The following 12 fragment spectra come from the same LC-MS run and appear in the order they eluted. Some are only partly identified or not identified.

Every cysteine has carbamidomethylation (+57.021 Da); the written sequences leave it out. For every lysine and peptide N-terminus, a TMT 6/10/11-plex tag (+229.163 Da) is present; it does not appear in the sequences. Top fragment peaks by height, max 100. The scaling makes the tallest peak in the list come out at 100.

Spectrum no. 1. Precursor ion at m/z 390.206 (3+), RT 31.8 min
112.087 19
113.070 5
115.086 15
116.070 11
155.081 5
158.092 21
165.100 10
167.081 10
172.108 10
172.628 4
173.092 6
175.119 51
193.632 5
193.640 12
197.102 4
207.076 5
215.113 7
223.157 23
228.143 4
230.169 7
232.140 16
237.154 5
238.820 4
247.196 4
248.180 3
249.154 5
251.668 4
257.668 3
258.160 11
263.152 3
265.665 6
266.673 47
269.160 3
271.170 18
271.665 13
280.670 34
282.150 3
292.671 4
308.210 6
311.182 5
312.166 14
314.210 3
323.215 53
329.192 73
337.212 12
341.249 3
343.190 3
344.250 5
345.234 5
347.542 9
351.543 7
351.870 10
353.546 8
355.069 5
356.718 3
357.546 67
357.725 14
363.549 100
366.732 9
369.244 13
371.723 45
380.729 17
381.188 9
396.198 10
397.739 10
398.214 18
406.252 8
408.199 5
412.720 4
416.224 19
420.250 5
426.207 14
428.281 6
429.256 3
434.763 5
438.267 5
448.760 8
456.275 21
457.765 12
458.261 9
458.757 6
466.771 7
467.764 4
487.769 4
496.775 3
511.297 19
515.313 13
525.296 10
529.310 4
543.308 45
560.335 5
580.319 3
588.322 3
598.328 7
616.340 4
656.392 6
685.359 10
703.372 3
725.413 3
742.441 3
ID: RSSLS[Phospho]PGR
Assignment confidence: 75%
Other possibilities: SRSLS[Phospho]PGR, probability 25%
More than one sequence is compatible with the scan.
Annotated peaks (top candidate): 112.087 immonium R-17 | 155.081 int(PG) | 158.092 y(1)-17 | 165.100 y(3)^2 | 175.119 y(1) | 193.640 b(1)^2 | 215.113 y(2)-17 | 230.169 tag ion | 232.140 y(2) | 237.154 b(2)^2 | 271.665 b(3)-18^2 | 280.670 b(3)^2 | 311.182 y(3)-18 | 312.166 y(3)-17 | 329.192 y(3) | 337.212 b(4)^2 | 357.546 prec-98^3 | 371.723 b(5)-98^2 | 398.214 y(4)-98 | 420.250 b(6)-98^2 | 448.760 b(7)-98^2 | 456.275 b(2)-17 | 511.297 y(5)-98 | 543.308 b(3)-17 | 560.335 b(3) | 598.328 y(6)-98 | 656.392 b(4)-17 | 685.359 y(7)-98 | 742.441 b(5)-98

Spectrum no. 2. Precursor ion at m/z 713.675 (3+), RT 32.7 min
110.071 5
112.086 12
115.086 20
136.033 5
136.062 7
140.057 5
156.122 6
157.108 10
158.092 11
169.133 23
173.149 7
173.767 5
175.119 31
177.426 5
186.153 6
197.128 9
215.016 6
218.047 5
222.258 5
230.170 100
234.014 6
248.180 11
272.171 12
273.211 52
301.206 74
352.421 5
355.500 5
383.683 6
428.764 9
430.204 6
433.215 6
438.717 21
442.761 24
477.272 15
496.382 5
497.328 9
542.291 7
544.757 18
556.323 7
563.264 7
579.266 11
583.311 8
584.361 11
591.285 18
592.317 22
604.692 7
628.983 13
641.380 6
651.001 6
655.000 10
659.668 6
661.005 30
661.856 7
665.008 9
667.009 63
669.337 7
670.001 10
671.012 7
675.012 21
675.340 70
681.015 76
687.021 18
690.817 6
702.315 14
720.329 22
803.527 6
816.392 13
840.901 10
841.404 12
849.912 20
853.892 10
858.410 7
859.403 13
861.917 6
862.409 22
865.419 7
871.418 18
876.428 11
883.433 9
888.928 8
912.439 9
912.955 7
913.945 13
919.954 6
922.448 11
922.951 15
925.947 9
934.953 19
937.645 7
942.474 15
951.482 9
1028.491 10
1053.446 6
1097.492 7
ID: APVSGSRS[Phospho]PDREASGSGGR
Assignment confidence: 98%
Matched intensity: 42%
Organism: Homo sapiens
Annotated peaks: 112.086 immonium R-17 | 157.108 y(1)-18 | 158.092 y(1)-17 | 175.119 y(1) | 230.170 tag ion | 273.211 a(1) | 301.206 b(1) | 430.204 y(9)-17^2 | 433.215 y(5) | 438.717 y(9)^2 | 442.761 b(7)^2 | 477.272 b(8)-98^2 | 497.328 b(3) | 544.757 y(11)^2 | 579.266 y(12)-98^2 | 583.311 b(10)-98^2 | 584.361 b(4) | 591.285 y(7) | 641.380 b(5) | 681.015 prec-98^3 | 702.315 y(8)-18 | 720.329 y(8) | 858.410 y(9)-18 | 859.403 y(9)-17 | 876.428 y(9)

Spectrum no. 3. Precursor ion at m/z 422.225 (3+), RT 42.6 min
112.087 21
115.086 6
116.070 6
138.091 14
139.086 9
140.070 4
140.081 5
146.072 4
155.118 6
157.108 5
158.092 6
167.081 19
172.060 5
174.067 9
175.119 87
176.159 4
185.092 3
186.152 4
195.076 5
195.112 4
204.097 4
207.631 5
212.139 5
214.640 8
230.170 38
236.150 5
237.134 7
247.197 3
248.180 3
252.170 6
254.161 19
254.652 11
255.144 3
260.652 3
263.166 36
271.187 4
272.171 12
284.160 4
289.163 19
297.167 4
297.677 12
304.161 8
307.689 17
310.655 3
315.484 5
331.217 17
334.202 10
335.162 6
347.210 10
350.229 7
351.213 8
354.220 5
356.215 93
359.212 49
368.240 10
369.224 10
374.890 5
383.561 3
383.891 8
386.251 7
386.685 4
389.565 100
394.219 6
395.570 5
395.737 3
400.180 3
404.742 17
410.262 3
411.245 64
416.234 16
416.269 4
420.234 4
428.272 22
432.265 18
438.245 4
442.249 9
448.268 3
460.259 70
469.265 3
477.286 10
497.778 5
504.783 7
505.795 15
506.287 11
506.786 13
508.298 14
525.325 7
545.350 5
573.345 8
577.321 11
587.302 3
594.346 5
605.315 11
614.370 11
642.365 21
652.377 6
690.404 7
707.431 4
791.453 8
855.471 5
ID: ETLS[Phospho]PPRR
Assignment confidence: 99%
Matched intensity: 55%
Organism: Homo sapiens
Annotated peaks: 112.087 immonium R-17 | 157.108 y(1)-18 | 158.092 y(1)-17 | 175.119 y(1) | 195.112 int(PP) | 214.640 y(3)^2 | 230.170 tag ion | 254.161 int(PR) | 254.652 y(4)-17^2 | 263.166 y(4)^2 | 297.677 y(5)-98^2 | 331.217 y(2) | 351.213 int(PPR) | 354.220 y(6)-98^2 | 359.212 b(1) | 389.565 prec-98^3 | 404.742 y(7)-98^2 | 410.262 y(3)-18 | 411.245 y(3)-17 | 428.272 y(3) | 432.265 a(2) | 442.249 b(2)-18 | 460.259 b(2) | 508.298 y(4)-17 | 525.325 y(4) | 545.350 a(3) | 573.345 b(3) | 594.346 y(5)-98 | 642.365 b(4)-98 | 707.431 y(6)-98

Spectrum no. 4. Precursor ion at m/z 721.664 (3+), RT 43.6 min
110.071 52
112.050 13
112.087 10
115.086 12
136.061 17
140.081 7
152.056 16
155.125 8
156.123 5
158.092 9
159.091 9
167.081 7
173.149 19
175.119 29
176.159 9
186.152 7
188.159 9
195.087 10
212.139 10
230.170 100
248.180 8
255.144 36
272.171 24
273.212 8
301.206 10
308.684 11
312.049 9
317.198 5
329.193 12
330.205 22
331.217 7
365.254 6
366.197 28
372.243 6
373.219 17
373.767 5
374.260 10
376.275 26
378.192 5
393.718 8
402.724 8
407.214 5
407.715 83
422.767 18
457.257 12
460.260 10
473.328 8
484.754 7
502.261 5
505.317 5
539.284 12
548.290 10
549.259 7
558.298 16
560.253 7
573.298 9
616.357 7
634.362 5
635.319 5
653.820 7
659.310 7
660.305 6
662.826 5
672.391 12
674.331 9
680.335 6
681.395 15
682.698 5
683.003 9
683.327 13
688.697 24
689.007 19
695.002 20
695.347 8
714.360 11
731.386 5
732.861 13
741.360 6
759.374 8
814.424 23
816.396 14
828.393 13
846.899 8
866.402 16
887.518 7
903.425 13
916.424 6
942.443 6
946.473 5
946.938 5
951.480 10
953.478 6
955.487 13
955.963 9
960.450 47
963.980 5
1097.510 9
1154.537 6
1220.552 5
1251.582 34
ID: TERDT[Phospho]PGHGSGWAETPR
Assignment confidence: 99%
Matched intensity: 52%
Organism: Homo sapiens
Annotated peaks: 110.071 immonium H | 112.087 immonium R-17 | 158.092 y(1)-17 | 159.091 immonium W | 175.119 y(1) | 195.087 int(GH) | 230.170 tag ion | 255.144 y(2)-17 | 272.171 y(2) | 308.684 b(3)^2 | 331.217 b(1) | 366.197 b(4)^2 | 373.219 y(3) | 407.715 b(5)-98^2 | 460.260 b(2) | 484.754 b(7)-98^2 | 502.261 y(4) | 549.259 y(10)^2 | 573.298 y(5) | 616.357 b(3) | 653.820 b(11)-98^2 | 689.007 prec-98^3 | 714.360 b(4)-17 | 731.386 b(4) | 741.360 y(6)-18 | 759.374 y(6) | 814.424 b(5)-98 | 816.396 y(7) | 846.899 b(14)-98^2 | 903.425 y(8) | 942.443 y(9)-18 | 960.450 y(9) | 1097.510 y(10) | 1154.537 y(11) | 1251.582 y(12)

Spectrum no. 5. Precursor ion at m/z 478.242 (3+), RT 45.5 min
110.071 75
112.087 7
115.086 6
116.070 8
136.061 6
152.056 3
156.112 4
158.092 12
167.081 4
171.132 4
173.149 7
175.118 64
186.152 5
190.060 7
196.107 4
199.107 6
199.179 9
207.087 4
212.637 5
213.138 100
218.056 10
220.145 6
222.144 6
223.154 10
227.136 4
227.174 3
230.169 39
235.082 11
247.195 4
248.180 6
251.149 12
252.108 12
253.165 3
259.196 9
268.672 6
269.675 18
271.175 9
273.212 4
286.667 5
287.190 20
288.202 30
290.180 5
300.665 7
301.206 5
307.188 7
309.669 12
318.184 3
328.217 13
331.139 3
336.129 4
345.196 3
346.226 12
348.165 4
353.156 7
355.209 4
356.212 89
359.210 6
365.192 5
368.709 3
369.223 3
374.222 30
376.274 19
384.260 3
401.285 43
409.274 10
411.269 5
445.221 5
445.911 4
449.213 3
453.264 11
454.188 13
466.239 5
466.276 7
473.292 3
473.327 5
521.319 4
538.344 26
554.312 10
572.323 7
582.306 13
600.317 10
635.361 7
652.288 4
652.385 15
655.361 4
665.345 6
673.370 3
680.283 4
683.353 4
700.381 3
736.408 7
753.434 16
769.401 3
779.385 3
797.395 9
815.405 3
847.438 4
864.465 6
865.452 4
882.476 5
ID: GS[Phospho]PETNHLIR
Assignment confidence: 99%
Matched intensity: 57%
Organism: Homo sapiens
Annotated peaks: 110.071 immonium H | 112.087 immonium R-17 | 158.092 y(1)-17 | 175.118 y(1) | 199.179 int(LI-28) | 223.154 int(HL-28) | 227.174 int(LI) | 230.169 tag ion | 251.149 int(HL) | 252.108 int(NH) | 259.196 a(1) | 269.675 y(4)^2 | 271.175 y(2)-17 | 287.190 b(1) | 288.202 y(2) | 318.184 y(5)-17^2 | 353.156 int(TNH) | 356.212 b(2)-98 | 365.192 int(NHL) | 368.709 y(6)-17^2 | 384.260 y(3)-17 | 401.285 y(3) | 453.264 b(3)-98 | 454.188 b(2) | 466.239 int(TNHL) | 521.319 y(4)-17 | 538.344 y(4) | 582.306 b(4)-98 | 635.361 y(5)-17 | 652.288 a(4) | 652.385 y(5) | 680.283 b(4) | 683.353 b(5)-98 | 736.408 y(6)-17 | 753.434 y(6) | 797.395 b(6)-98 | 864.465 y(7)-18 | 865.452 y(7)-17 | 882.476 y(7)

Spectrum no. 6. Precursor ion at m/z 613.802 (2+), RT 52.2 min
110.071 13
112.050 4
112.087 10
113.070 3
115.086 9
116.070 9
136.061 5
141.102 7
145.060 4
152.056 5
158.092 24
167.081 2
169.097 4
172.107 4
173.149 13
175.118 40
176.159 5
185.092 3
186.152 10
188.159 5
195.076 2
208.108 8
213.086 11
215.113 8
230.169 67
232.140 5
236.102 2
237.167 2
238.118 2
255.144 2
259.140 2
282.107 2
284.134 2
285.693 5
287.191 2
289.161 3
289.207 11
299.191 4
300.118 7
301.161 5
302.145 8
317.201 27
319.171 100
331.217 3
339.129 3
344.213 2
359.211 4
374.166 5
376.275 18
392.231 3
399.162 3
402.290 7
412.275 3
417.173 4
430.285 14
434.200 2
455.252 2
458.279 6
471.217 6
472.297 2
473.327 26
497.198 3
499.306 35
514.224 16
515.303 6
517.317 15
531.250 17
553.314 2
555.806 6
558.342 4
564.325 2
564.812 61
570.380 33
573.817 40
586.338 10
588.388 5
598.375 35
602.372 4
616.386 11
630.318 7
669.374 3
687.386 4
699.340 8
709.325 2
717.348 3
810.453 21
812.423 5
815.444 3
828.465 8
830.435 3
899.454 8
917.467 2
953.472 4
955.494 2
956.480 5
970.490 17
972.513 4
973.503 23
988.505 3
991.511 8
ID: SLS[Phospho]VPDSGR
Assignment confidence: 99%
Matched intensity: 55%
Organism: Homo sapiens
Annotated peaks: 112.087 immonium R-17 | 145.060 int(SG) | 158.092 y(1)-17 | 175.118 y(1) | 185.092 int(PD-28) | 213.086 int(PD) | 215.113 y(2)-17 | 230.169 tag ion | 232.140 y(2) | 282.107 int(PDS-18) | 289.207 a(1) | 300.118 int(PDS) | 301.161 y(3)-18 | 302.145 y(3)-17 | 317.201 b(1) | 319.171 y(3) | 399.162 y(7)^2 | 402.290 a(2) | 412.275 b(2)-18 | 417.173 y(4)-17 | 430.285 b(2) | 434.200 y(4) | 499.306 b(3)-98 | 514.224 y(5)-17 | 531.250 y(5) | 564.812 prec-98^2 | 598.375 b(4)-98 | 630.318 y(6) | 699.340 y(7)-98 | 810.453 b(6)-98 | 812.423 y(8)-98

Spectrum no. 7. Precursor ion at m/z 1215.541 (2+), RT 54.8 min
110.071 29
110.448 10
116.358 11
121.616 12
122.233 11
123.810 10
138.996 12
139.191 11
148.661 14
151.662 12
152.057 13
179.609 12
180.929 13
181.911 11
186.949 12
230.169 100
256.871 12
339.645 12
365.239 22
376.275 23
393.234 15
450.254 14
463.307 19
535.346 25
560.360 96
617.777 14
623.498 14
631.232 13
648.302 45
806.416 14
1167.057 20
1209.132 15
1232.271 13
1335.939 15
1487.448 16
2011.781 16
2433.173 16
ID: YGLQDS[Phospho]DEEEEEHPSK
Assignment confidence: 90%
Matched intensity: 48%
Organism: Homo sapiens
Annotated peaks: 110.071 immonium H | 230.169 tag ion | 365.239 a(1) | 376.275 y(1) | 393.234 b(1) | 450.254 b(2) | 463.307 y(2) | 535.346 a(3) | 560.360 y(3) | 806.416 b(5)

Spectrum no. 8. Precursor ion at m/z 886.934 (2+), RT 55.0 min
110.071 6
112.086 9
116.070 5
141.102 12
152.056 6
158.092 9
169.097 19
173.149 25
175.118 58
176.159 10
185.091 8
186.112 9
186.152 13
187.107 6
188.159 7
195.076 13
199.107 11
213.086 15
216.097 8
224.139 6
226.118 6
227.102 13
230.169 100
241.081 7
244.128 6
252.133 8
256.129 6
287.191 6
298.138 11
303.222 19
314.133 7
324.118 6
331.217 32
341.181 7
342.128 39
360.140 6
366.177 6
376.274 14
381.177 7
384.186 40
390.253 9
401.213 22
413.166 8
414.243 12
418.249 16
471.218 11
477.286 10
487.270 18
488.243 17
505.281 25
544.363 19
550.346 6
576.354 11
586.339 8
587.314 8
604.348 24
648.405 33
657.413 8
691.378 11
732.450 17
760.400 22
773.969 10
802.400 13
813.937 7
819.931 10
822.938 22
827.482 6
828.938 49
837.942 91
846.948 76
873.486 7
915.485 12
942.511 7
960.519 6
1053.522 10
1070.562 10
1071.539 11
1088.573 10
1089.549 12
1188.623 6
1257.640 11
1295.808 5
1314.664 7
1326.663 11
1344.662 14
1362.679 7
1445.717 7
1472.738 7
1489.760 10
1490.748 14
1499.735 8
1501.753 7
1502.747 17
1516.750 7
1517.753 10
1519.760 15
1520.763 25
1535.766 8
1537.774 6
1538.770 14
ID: TSSVSS[Phospho]ISQVSPER
Assignment confidence: 95%
Matched intensity: 44%
Organism: Homo sapiens
Annotated peaks: 112.086 immonium R-17 | 158.092 y(1)-17 | 175.118 y(1) | 230.169 tag ion | 303.222 a(1) | 314.133 int(SPE) | 331.217 b(1) | 384.186 y(3)-17 | 390.253 a(2) | 401.213 y(3) | 418.249 b(2) | 471.218 y(4)-17 | 477.286 a(3) | 487.270 b(3)-18 | 488.243 y(4) | 505.281 b(3) | 576.354 a(4) | 586.339 b(4)-18 | 587.314 y(5) | 604.348 b(4) | 691.378 b(5) | 760.400 b(6)-98 | 802.400 y(7) | 837.942 prec-98^2 | 873.486 b(7)-98 | 915.485 y(8) | 960.519 b(8)-98 | 1071.539 y(10)-98 | 1088.573 b(9)-98 | 1257.640 y(12)-98 | 1344.662 y(13)-98

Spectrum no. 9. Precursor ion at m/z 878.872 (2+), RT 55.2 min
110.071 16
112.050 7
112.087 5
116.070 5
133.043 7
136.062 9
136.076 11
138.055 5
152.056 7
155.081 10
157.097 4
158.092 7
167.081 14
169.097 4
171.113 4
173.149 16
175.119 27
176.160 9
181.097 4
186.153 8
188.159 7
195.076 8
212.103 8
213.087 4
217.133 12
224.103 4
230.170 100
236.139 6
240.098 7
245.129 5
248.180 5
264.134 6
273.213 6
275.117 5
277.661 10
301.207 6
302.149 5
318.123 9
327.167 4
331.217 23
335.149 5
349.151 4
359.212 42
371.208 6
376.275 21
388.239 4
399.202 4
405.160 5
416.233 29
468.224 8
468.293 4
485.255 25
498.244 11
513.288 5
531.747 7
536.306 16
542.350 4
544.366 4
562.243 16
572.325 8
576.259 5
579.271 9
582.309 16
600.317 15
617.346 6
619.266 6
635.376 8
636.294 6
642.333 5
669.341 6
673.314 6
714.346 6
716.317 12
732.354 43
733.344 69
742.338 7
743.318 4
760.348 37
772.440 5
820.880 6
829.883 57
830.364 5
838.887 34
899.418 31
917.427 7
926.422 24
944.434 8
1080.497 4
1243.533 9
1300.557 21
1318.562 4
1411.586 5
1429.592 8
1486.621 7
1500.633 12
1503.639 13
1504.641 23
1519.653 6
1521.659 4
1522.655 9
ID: EGPSCPS[Phospho]PGPFCR
Assignment confidence: 99%
Matched intensity: 57%
Organism: Homo sapiens
Annotated peaks: 112.087 immonium R-17 | 133.043 immonium C(cam) | 155.081 int(GP) | 158.092 y(1)-17 | 175.119 y(1) | 217.133 int(PF-28) | 230.170 tag ion | 245.129 int(PF) | 302.149 int(GPF) | 318.123 y(2)-17 | 331.217 a(1) | 335.149 y(2) | 359.212 b(1) | 388.239 a(2) | 399.202 int(PGPF) | 405.160 int(PFC) | 416.233 b(2) | 513.288 b(3) | 562.243 y(4)-17 | 572.325 a(4) | 579.271 y(4) | 582.309 b(4)-18 | 600.317 b(4) | 619.266 y(5)-17 | 636.294 y(5) | 716.317 y(6)-17 | 732.354 a(5) | 733.344 y(6) | 742.338 b(5)-18 | 760.348 b(5) | 829.883 prec-98^2 | 899.418 y(8)-98 | 926.422 b(7)-98 | 1080.497 b(9)-98 | 1243.533 y(11)-98 | 1300.557 y(12)-98

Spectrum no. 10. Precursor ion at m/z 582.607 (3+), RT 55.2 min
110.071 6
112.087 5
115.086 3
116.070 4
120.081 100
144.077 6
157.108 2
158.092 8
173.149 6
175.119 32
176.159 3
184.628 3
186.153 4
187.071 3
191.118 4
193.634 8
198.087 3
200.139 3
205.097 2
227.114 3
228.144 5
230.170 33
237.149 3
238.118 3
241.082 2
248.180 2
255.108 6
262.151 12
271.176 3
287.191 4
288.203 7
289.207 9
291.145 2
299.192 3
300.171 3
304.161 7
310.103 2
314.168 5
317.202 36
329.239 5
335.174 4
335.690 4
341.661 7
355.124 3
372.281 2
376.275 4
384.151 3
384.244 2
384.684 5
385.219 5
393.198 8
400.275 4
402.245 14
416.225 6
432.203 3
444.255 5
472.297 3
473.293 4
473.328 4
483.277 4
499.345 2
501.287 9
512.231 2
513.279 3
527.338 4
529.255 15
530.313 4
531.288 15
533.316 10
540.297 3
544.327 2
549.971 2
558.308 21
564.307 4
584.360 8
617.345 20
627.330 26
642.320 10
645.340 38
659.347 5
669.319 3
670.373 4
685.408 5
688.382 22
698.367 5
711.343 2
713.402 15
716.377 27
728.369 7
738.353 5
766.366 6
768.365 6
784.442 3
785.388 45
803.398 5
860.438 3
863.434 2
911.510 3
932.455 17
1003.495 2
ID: SPSGSAFGS[Phospho]QENLR
Assignment confidence: 99%
Matched intensity: 65%
Organism: Homo sapiens
Annotated peaks: 112.087 immonium R-17 | 120.081 immonium F | 157.108 y(1)-18 | 158.092 y(1)-17 | 175.119 y(1) | 205.097 int(FG) | 230.170 tag ion | 271.176 y(2)-17 | 288.203 y(2) | 289.207 a(1) | 317.202 b(1) | 385.219 y(3)-17 | 393.198 y(7)-98^2 | 402.245 y(3) | 473.293 a(3) | 483.277 b(3)-18 | 501.287 b(3) | 513.279 y(4)-18 | 530.313 a(4) | 531.288 y(4) | 540.297 b(4)-18 | 558.308 b(4) | 617.345 a(5) | 627.330 b(5)-18 | 642.320 y(5)-17 | 645.340 b(5) | 659.347 y(5) | 688.382 a(6) | 698.367 b(6)-18 | 716.377 b(6) | 728.369 y(6)-98 | 785.388 y(7)-98 | 932.455 y(8)-98 | 1003.495 y(9)-98

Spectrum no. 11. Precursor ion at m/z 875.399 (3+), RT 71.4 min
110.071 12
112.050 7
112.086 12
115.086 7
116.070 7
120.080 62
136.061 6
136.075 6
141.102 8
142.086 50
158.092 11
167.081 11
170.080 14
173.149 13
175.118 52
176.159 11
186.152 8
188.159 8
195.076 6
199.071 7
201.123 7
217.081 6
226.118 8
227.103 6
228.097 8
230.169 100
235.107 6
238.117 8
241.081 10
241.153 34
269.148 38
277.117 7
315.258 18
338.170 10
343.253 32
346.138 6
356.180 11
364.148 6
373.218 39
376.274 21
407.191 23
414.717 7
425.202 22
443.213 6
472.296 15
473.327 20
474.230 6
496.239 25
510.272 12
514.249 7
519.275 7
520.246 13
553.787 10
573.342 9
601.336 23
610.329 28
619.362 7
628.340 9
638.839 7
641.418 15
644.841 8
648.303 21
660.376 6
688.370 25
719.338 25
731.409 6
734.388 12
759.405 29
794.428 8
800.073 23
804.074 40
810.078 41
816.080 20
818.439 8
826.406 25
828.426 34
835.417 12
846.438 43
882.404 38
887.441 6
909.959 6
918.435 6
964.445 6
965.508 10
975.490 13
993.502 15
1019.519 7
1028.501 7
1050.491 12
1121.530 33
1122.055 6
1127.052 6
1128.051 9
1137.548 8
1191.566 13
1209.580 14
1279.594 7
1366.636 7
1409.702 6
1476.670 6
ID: LEESASFESLS[Phospho]PSSRPAS[Phospho]PTR
Assignment confidence: 65%
Other possibilities: LEESASFESLSPSS[Phospho]RPAS[Phospho]PTR, probability 10%; LEESASFESLS[Phospho]PSS[Phospho]RPASPTR, probability 10%; LEESASFESLSPS[Phospho]SRPAS[Phospho]PTR, probability 5%
The peaks do not settle the modification site.
Organism: Homo sapiens
Annotated peaks (top candidate): 112.086 immonium R-17 | 120.080 immonium F | 158.092 y(1)-17 | 175.118 y(1) | 230.169 tag ion | 315.258 a(1) | 343.253 b(1) | 346.138 int(SFE-18) | 364.148 int(SFE) | 373.218 y(3) | 472.296 b(2) | 519.275 y(10)-98^2 | 573.342 a(3) | 601.336 b(3) | 610.329 y(6)-98 | 660.376 a(4) | 688.370 b(4) | 731.409 a(5) | 759.405 b(5) | 818.439 a(6) | 828.426 b(6)-18 | 846.438 b(6) | 909.959 b(15)-98^2 | 965.508 a(7) | 975.490 b(7)-18 | 993.502 b(7) | 1191.566 b(9)-18 | 1209.580 b(9)

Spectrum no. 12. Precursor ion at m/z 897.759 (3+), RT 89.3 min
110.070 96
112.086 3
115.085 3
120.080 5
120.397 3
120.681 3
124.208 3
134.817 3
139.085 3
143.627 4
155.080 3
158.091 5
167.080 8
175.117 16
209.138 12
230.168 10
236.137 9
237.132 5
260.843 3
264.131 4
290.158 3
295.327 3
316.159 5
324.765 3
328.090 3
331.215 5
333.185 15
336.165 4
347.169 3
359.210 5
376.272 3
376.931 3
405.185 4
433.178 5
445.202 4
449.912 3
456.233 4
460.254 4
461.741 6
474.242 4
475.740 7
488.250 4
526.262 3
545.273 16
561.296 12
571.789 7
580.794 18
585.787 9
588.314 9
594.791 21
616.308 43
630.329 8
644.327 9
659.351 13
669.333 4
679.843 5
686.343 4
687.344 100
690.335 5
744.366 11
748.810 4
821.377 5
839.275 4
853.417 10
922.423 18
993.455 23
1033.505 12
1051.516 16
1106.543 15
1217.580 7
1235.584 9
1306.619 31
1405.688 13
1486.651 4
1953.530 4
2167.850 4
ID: EEGAAPS[Phospho]PTHVAELATMEVESAR
Assignment confidence: 98%
Matched intensity: 76%
Organism: Homo sapiens
Annotated peaks: 110.070 immonium H | 112.086 immonium R-17 | 158.091 y(1)-17 | 175.117 y(1) | 209.138 int(HV-28) | 230.168 tag ion | 237.132 int(HV) | 316.159 y(3)-17 | 331.215 a(1) | 333.185 y(3) | 336.165 int(PTH) | 359.210 b(1) | 445.202 y(4)-17 | 460.254 a(2) | 488.250 b(2) | 545.273 b(3) | 561.296 y(5) | 588.314 a(4) | 594.791 b(10)-98^2 | 616.308 b(4) | 644.327 b(11)-98^2 | 659.351 a(5) | 669.333 b(5)-18 | 679.843 b(12)-98^2 | 687.344 b(5) | 690.335 y(6) | 744.366 b(13)-98^2 | 821.377 y(7) | 853.417 b(7)-98 | 922.423 y(8) | 993.455 y(9) | 1051.516 b(9)-98 | 1106.543 y(10) | 1217.580 y(11)-18 | 1235.584 y(11) | 1306.619 y(12) | 1405.688 y(13)

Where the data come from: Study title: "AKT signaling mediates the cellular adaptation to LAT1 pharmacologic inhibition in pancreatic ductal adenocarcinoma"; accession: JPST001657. organism=Homo sapiens. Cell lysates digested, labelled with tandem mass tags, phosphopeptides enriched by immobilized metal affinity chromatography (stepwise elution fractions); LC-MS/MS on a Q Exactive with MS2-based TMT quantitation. Proteins were cut into peptides with trypsin. Acquisition was done on Q Exactive.